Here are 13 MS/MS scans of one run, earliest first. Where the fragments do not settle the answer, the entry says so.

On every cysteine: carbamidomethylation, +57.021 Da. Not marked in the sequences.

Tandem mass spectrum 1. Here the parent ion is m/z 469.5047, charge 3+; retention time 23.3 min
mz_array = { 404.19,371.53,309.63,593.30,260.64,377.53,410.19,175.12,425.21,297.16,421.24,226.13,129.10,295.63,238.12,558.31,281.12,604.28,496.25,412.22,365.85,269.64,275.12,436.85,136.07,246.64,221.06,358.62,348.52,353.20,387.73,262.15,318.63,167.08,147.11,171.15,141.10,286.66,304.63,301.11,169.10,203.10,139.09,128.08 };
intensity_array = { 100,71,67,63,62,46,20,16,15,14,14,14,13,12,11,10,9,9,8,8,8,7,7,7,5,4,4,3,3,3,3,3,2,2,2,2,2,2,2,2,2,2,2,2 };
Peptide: S(ph)RS(ph)RS(ph)PAYSR
P(correct): 98%
Neutral mass: 1405.492 Da
Order taken from the database: S1-S5
Annotation:
175.12 y1
226.13 b2-H3PO4
262.15 y2
275.12 b4-H3PO4 2+
297.16 y5 2+
358.62 b5-H3PO4 2+
425.21 y3
436.85 prec-H3PO4 3+
496.25 y4
593.30 y5

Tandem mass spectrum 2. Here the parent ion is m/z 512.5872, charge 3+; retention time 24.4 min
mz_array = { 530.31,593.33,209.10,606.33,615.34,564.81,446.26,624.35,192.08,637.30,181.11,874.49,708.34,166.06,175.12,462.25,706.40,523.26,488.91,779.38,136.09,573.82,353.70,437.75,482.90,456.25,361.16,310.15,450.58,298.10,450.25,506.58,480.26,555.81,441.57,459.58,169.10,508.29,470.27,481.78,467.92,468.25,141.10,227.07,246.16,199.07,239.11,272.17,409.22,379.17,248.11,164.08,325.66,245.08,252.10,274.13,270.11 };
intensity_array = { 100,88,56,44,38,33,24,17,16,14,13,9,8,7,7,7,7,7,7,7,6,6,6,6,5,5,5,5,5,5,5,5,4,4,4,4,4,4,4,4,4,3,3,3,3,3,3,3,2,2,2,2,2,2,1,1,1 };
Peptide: AHTS(ph)PAPAPRPTPR
P(correct): 99%
Neutral mass: 1534.740 Da
Order taken from the database: P7-R10, P11-T12
Annotation:
141.10 int(PA-CO)
169.10 int(PA)
175.12 y1
181.11 a2
209.10 b2
239.11 int(HT)
272.17 y2
310.15 b3
353.70 y6-NH3 2+
379.17 b4-H3PO4
437.75 y8-NH3 2+
446.26 y8 2+
470.27 y4
481.78 y9 2+
488.91 y13 3+
506.58 prec-H2O 3+
530.31 y10 2+
564.81 y11-H3PO4 2+
615.34 y12-H3PO4 2+
706.40 y6-NH3
874.49 y8-NH3

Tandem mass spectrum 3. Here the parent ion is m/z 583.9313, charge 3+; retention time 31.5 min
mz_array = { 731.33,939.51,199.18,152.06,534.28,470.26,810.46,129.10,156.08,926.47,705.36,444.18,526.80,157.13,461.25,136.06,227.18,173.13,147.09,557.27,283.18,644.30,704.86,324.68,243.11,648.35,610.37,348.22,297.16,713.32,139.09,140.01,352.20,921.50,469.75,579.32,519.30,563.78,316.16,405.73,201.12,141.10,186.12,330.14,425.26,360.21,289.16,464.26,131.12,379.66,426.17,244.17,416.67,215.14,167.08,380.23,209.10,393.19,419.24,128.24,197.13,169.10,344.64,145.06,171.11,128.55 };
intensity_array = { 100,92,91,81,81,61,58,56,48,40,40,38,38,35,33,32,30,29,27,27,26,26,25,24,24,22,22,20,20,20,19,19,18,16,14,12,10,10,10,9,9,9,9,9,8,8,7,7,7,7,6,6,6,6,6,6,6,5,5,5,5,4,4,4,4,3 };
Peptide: SSS(ph)PGKPQAVSSLNSSH
P(correct): 60%
Next best: SS(ph)SPGKPQAVSSLNSSH (prob. 20%); S(ph)SSPGKPQAVSSLNSSH (prob. 20%)
Neutral mass: 1748.772 Da
Annotation under the best match:
156.08 y1
243.11 y2
283.18 int(PGK)
297.16 int(PQA)
330.14 y3
380.23 int(PGKP)
416.67 b8-NH3 2+
426.17 y4-H2O
444.18 y4
557.27 y5
563.78 y11 2+
579.32 int(PGKPQA)
644.30 y6
704.86 y14 2+
705.36 y14 2+ isotope
713.32 y7-H2O
731.33 y7

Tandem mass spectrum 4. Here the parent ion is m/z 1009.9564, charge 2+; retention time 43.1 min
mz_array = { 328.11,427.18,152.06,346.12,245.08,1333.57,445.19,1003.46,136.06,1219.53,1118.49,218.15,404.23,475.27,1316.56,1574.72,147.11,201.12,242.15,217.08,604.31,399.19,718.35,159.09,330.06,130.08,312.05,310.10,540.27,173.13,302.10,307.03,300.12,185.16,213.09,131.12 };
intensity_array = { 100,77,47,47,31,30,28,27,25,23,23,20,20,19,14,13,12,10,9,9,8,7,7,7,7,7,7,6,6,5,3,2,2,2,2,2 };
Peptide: DQ(deam)TVIQNTDGNNNEAWAK
P(correct): 98%
Neutral mass: 2017.898 Da
Order taken from the database: D1-Q2, I5-Q6, G10-N12
Annotation:
147.11 y1
159.09 imm W
201.12 y2-NH3
217.08 a2
218.15 y2
242.15 int(IQ)
245.08 b2
328.11 b3-H2O
346.12 b3
404.23 y3
427.18 b4-H2O
445.19 b4
475.27 y4
540.27 b5-H2O
604.31 y5
718.35 y6
1003.46 y9
1118.49 y10
1219.53 y11
1316.56 y12-NH3
1333.57 y12
1574.72 y14

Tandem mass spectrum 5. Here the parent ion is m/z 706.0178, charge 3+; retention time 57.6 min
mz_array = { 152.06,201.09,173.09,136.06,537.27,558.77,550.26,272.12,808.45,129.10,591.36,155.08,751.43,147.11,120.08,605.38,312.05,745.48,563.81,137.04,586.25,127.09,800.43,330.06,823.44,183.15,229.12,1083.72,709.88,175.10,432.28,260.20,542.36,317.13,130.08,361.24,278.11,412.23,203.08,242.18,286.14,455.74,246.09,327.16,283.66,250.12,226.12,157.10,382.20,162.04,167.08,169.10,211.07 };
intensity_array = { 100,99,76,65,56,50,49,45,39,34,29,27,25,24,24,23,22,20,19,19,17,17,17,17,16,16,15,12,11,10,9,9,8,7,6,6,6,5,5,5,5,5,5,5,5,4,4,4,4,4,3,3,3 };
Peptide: AEAMNYEGS(ph)PIKVTLATLK
P(correct): 99%
Neutral mass: 2115.032 Da
Cleavage: one end was not made by the enzyme
Order taken from the database: A1-E2, M4-N5, Y6-S9, P10-K12, V13-L15
Annotation:
129.10 y1-H2O
147.11 y1
173.09 a2
201.09 b2
242.18 y2-H2O
260.20 y2
272.12 b3
317.13 int(AMN)
361.24 y3
432.28 y4
542.36 y10 2+
605.38 y12-H3PO4 2+
709.88 y13-H2O 2+
745.48 y7
751.43 y14-H3PO4 2+
800.43 y14 2+
808.45 y15-H3PO4 2+
1083.72 y10

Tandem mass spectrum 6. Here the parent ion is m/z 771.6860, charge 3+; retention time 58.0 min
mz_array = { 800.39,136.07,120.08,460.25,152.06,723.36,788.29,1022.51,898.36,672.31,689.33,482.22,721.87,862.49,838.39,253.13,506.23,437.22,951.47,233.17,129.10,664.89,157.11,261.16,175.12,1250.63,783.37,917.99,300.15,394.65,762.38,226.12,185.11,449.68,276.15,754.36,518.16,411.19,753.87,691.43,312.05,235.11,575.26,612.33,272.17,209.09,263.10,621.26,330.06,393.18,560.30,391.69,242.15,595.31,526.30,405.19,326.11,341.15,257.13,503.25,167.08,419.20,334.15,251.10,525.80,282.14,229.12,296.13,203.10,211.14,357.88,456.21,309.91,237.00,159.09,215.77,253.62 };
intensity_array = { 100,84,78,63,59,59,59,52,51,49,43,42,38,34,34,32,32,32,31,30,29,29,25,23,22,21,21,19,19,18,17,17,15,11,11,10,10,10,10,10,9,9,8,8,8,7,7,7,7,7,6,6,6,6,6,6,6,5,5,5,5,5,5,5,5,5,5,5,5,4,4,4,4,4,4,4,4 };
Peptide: KSTGSVDYLALDFQPSS(ph)PSPH
P(correct): 70%
Next best: KSTGSVDYLALDFQPSSPS(ph)PH (prob. 5%); none of these (prob. 25%)
Neutral mass: 2312.036 Da
Annotation under the best match:
120.08 imm F
253.13 y2
253.62 y5-H3PO4 2+
282.14 int(PSP)
300.15 b3-NH3
394.65 y7 2+
411.19 b8-NH3 2+
419.20 y4-H2O
437.22 y4
449.68 y8-H2O 2+
503.25 b10-NH3 2+
506.23 y5-H3PO4
560.30 b6
689.33 y13-H3PO4 2+
754.36 b14-H2O 2+
788.29 y7
838.39 b8
951.47 b9
1022.51 b10
1250.63 b12

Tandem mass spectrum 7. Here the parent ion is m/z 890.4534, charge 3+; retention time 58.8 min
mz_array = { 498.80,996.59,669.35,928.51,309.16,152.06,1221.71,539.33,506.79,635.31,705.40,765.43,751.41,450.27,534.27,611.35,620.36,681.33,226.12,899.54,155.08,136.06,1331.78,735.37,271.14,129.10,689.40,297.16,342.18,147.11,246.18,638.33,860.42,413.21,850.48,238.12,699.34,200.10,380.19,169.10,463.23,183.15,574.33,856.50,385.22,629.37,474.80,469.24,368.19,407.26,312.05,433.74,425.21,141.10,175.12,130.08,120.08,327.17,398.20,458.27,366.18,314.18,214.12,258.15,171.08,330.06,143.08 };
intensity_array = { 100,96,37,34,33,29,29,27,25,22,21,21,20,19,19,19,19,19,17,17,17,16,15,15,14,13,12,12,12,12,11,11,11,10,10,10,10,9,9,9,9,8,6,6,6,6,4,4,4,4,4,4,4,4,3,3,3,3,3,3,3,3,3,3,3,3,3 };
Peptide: GAAAAATGQP(ox)GT(ph)APAGTPGAPPLAGMAIVK as its M+1 isotope
P(correct): 80%
Next best: GAAAAATGQPGT(ph)AP(ox)AGTPGAPPLAGMAIVK as its M+1 isotope (prob. 5%); none of these (prob. 15%)
Neutral mass: 2668.338 Da (M+1 peak)
Annotation under the best match:
129.10 y1-H2O
130.08 y1-NH3
141.10 int(AP-CO)
143.08 int(AA)
147.11 y1
155.08 int(PG)
169.10 int(AP)
171.08 int(P(ox)G)
200.10 b3
214.12 int(AAA)
226.12 int(PAG)
246.18 y2
271.14 b4
297.16 int(APAG)
314.18 a5
327.17 int(PAGT)
342.18 b5
385.22 a6
413.21 b6
450.27 y9 2+
498.80 y10 2+
611.35 y13 2+
681.33 b9-H2O
689.40 y7
699.34 b9
765.43 y17-H2O 2+
899.54 y9
996.59 y10
1221.71 y13

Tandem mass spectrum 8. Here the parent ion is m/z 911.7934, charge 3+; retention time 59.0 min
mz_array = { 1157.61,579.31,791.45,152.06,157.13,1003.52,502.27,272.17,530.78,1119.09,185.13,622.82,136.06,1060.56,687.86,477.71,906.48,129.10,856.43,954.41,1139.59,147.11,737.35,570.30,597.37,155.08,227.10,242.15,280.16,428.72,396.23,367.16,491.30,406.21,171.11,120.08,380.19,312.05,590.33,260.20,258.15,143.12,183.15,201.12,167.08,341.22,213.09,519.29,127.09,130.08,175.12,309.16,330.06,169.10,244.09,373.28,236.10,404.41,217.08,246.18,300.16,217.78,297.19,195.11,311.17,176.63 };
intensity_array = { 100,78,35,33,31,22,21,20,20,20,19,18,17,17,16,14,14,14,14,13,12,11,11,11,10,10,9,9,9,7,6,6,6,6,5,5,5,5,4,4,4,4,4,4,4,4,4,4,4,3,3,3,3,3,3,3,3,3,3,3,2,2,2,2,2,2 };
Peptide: AIGS(ph)SPLGSGEGLLGLSPGPN(deam)GHSHLLK
P(correct): 85%
Next best: none of these (prob. 15%)
Neutral mass: 2732.358 Da
Order taken from the database: A1-I2, S4-L16, G22-H23, S24-H25
Annotation:
127.09 int(PG-CO)
129.10 y1-H2O
130.08 y1-NH3
143.12 int(IG-CO)
147.11 y1
155.08 int(PG)
157.13 a2
171.11 int(IG)
185.13 b2
201.12 int(LS)
213.09 int(PN(deam))
242.15 b3
244.09 int(GEG)
258.15 int(LGS)
260.20 y2
311.17 b4-H3PO4
341.22 int(GLLG)
367.16 int(PGPN(deam))
373.28 y3
396.23 y7 2+
502.27 y9 2+
530.78 y10 2+
570.30 y11-H2O 2+
579.31 y11 2+
597.37 y5
622.82 y12 2+
791.45 y7
906.48 y8
1060.56 y10
1139.59 y11-H2O
1157.61 y11

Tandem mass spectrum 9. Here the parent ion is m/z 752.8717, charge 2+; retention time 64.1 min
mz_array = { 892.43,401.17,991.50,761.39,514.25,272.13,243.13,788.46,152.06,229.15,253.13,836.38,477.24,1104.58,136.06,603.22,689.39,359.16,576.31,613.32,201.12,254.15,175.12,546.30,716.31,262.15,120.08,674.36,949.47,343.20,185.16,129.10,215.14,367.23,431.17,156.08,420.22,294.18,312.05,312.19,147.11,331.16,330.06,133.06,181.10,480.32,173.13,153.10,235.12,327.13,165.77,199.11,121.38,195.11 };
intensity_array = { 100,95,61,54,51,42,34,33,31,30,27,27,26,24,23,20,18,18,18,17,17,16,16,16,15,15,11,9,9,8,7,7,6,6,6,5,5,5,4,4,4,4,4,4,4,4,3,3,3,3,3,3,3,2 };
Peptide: (carb)-DIELVMSQANVSR
P(correct): 85%
Next best: none of these (prob. 15%)
Neutral mass: 1503.729 Da
Order taken from the database: D1-I2, A9-V11
Annotation:
175.12 y1
215.14 int(IE-CO)
243.13 int(IE)
262.15 y2
272.13 b2
401.17 b3
514.25 b4
546.30 y5
613.32 b5
674.36 y6
761.39 y7
892.43 y8
991.50 y9
1104.58 y10

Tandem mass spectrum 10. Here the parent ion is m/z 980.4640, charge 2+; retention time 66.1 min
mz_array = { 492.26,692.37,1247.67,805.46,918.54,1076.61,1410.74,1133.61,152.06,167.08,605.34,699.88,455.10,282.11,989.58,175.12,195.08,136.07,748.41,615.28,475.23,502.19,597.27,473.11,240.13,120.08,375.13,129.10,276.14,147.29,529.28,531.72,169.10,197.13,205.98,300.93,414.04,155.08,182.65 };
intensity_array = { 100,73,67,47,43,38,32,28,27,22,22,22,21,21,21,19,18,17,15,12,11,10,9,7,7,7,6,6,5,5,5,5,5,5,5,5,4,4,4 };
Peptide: LGS(ph)PDYGNSALLSLPGYR
P(correct): 99%
Neutral mass: 1958.913 Da
Order taken from the database: L1-D5, G7-N8, P15-Y17
Annotation:
155.08 int(PG)
175.12 y1
240.13 b3-H3PO4
475.23 y4-NH3
492.26 y4
605.34 y5
615.28 b6-H3PO4
692.37 y6
805.46 y7
918.54 y8
989.58 y9
1076.61 y10
1247.67 y12
1410.74 y13

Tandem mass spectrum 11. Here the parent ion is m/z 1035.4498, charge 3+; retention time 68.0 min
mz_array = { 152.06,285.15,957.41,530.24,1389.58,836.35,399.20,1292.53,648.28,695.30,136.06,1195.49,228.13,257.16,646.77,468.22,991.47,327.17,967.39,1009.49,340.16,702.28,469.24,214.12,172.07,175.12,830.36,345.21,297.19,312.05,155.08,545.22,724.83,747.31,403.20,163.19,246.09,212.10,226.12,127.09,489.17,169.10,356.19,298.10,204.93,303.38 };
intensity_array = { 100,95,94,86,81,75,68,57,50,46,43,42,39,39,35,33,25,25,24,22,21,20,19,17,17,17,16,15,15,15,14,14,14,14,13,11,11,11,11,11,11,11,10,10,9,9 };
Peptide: (carb)-GAINM(ox)GDAFSPAPAGNQGPPPMMGMNMNNR
P(correct): 20%
Next best: (carb)-GAINMGDAFSP(ox)APAGNQGPPPMMGMNMNNR (prob. 15%); none of these (prob. 65%)
Neutral mass: 3103.328 Da
Annotation under the best match:
127.09 int(GP-CO)
155.08 int(GP)
169.10 int(PA)
172.07 b2
175.12 y1
226.12 int(PAG)
228.13 int(IN)
246.09 int(MN)
257.16 a3
285.15 b3
340.16 int(PAGN)
399.20 b4
403.20 y3
468.22 int(PAGNQ)
646.77 y11 2+
648.28 y5
695.30 y12 2+
836.35 y7
957.41 y18 2+
967.39 y8
1195.49 y10
1292.53 y11
1389.58 y12

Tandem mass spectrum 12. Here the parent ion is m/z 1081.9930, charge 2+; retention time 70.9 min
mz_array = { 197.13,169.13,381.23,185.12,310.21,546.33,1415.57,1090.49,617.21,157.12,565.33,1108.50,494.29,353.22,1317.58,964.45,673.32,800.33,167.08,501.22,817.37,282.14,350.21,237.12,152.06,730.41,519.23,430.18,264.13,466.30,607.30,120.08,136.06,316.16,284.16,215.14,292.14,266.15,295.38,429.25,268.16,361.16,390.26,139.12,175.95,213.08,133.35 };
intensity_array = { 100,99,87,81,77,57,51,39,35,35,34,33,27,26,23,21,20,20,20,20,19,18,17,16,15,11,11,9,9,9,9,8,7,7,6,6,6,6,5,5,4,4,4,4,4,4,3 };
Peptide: ASS(ph)PGHPAFLEDGSPSPVLAF
P(correct): 75%
Next best: AS(ph)SPGHPAFLEDGSPSPVLAF (prob. 15%)
Neutral mass: 2161.971 Da
Annotation under the best match:
120.08 imm F
237.12 y2
350.21 y3
519.23 b6-H3PO4
546.33 y5
617.21 b6
730.41 y7
800.33 b16-H2O 2+

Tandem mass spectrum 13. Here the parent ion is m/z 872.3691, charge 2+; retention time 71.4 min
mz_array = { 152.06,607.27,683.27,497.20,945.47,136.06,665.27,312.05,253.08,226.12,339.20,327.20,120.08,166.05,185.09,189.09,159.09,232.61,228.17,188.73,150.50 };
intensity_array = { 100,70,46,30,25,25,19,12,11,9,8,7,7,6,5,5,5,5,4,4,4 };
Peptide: STS(ph)EGAWPQLPSGLSM(ox)
P(correct): 45%
Next best: S(ph)TSEGAWPQLPSGLSM(ox) (prob. 10%); ST(ph)SEGAWPQLPSGLSM(ox) (prob. 5%); none of these (prob. 40%)
Neutral mass: 1742.724 Da
Annotation under the best match:
159.09 imm W
166.05 y1
189.09 b2
253.08 y2
339.20 int(PQL)
607.27 y6
945.47 y9

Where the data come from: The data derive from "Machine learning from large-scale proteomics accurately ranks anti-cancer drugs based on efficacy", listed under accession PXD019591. The sample was taken from Homo sapiens. Proteomic and phosphoproteomic profiling of a panel of AML, esophageal and hepatocellular carcinoma cell lines, each grown in three independent cultures, to train a machine learning model that ranks anti-cancer drugs by efficacy. Runs are basal profiles without drug treatment. Sample conditions: material: cancer cell line. Cleaved with trypsin. The mass spectrometer was Q Exactive Plus.